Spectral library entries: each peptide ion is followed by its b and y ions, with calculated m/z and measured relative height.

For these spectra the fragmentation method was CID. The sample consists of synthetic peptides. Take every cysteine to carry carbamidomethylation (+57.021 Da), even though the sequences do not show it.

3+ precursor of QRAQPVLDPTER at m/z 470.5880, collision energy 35
175.119 1 y1
178.606 1 b3++
203.108 1 y3++
242.635 3 b4++
251.635 16 y4++
285.167 2 b2
291.161 19 b5++
304.162 1 y2
309.148 10 y5++
340.696 100 b6++
356.204 1 b3
365.690 17 y6++
397.238 72 b7++
405.209 3 y3
415.224 1 y7++
454.751 45 b8++
463.751 26 y8++
484.263 28 b4
502.262 42 y4
503.277 11 b9++
553.801 1 b10++
563.299 1 y10++
581.315 1 b5
617.289 54 y5
618.323 16 b11++
641.349 1 y11++
680.384 16 b6
730.373 94 y6
793.468 5 b7
829.441 1 y7
908.495 4 b8
926.494 1 y8

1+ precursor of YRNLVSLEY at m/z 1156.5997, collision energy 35
424.208 1 y3
434.215 4 b3
511.240 1 y4
547.299 4 b4
610.308 1 y5
646.367 7 b5
723.392 1 y6
733.399 5 b6
837.435 1 y7
846.483 12 b7
975.526 82 b8
993.536 100 y8

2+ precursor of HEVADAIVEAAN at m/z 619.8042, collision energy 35
204.098 2 y2
267.109 1 b2
275.135 2 y3
312.143 1 b6++
366.177 1 b3
404.178 8 y4
418.219 2 b8++
437.214 1 b4
482.740 11 b9++
503.246 13 y5
518.259 59 b10++
552.241 2 b5
553.777 100 b11++
623.278 1 b6
687.367 1 y7
736.362 18 b7
802.394 1 y8
835.431 18 b8
873.431 1 y9
964.473 9 b9
972.500 1 y10
1035.510 9 b10
1106.548 9 b11

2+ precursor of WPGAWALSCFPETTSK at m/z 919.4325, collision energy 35
284.139 2 b2
335.193 4 y3
341.161 4 b3
412.198 14 b4
436.240 12 y4
485.221 2 y8++
565.283 3 y5
585.279 2 y10++
598.277 11 b5
662.336 47 y6
669.314 16 b6
713.837 3 y12++
749.356 4 y13++
777.867 3 y14++
782.398 27 b7
809.404 32 y7
826.393 44 y15++
869.430 10 b8
969.435 28 y8
1029.461 7 b9
1056.467 100 y9
1169.551 62 y10
1176.530 22 b10
1240.588 75 y11
1273.582 3 b11
1402.625 10 b12
1426.667 41 y12
1497.704 4 y13
1503.673 5 b13
1554.726 18 y14
1604.720 4 b14
1651.778 3 y15
1691.752 2 b15